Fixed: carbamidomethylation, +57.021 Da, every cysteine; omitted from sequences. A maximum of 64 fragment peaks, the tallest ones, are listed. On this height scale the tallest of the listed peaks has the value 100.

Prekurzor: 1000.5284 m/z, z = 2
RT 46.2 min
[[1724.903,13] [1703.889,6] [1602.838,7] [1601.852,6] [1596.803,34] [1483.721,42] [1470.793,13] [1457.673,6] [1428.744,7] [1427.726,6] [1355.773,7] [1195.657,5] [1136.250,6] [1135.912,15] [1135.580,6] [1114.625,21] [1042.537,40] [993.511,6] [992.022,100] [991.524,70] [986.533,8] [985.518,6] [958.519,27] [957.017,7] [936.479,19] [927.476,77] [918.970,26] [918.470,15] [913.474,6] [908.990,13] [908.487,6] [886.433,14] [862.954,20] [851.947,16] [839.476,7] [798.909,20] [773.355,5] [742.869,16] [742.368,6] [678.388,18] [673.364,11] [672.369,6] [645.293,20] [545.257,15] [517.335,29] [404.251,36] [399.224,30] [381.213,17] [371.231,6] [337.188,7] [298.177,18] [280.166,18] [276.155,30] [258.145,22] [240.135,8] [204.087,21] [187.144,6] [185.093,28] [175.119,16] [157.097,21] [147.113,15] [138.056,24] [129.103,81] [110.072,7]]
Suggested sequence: SPLTMDQIRPNTELKEK (0.99)
Modified residues: none
Chemical formula: C85H146N24O29S
Matched intensity: 80%
Bonds covered: 13 of 16
Source protein: Ubiquitin conjugation factor E4 A (UBE4A, Q14139)
Position in protein: 1034-1050
Precursor neutral mass: 1999.042 Da
Assignments:
[[1724.903,13](b15) [1703.889,6](?) [1602.838,7](?) [1601.852,6](y13) [1596.803,34](b14) [1483.721,42](b13) [1470.793,13](y12) [1457.673,6](?) [1428.744,7](?) [1427.726,6](?) [1355.773,7](y11) [1195.657,5](?) [1136.250,6](?) [1135.912,15](?) [1135.580,6](?) [1114.625,21](y9) [1042.537,40](b9) [993.511,6](?) [992.022,100](parent-NH3(2+)) [991.524,70](parent-H2O(2+)) [986.533,8](?) [985.518,6](?) [958.519,27](y8) [957.017,7](y16(2+)) [936.479,19](?) [927.476,77](b16(2+)) [918.970,26](b16-NH3(2+)) [918.470,15](b16-H2O(2+)) [913.474,6](?) [908.990,13](y15(2+) 13C) [908.487,6](y15(2+)) [886.433,14](b8) [862.954,20](b15(2+)) [851.947,16](y14(2+)) [839.476,7](?) [798.909,20](b14(2+)) [773.355,5](b7) [742.869,16](?) [742.368,6](b13(2+)) [678.388,18](y11(2+)) [673.364,11](?) [672.369,6](?) [645.293,20](b6) [545.257,15](?) [517.335,29](y4) [404.251,36](y3) [399.224,30](b4) [381.213,17](b4-H2O) [371.231,6](a4) [337.188,7](?) [298.177,18](b3) [280.166,18](b3-H2O) [276.155,30](y2) [258.145,22](y2-H2O) [240.135,8](?) [204.087,21](?) [187.144,6](?) [185.093,28](b2) [175.119,16](?) [157.097,21](a2) [147.113,15](y1) [138.056,24](?) [129.103,81](y1-H2O) [110.072,7](?)]

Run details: Biological source: Homo sapiens. Experimental condition: material: bladder tissue; method: LC-MS/MS, Q Exactive HF. The proteins were cleaved with trypsin. Note that fragmentation was by HCD.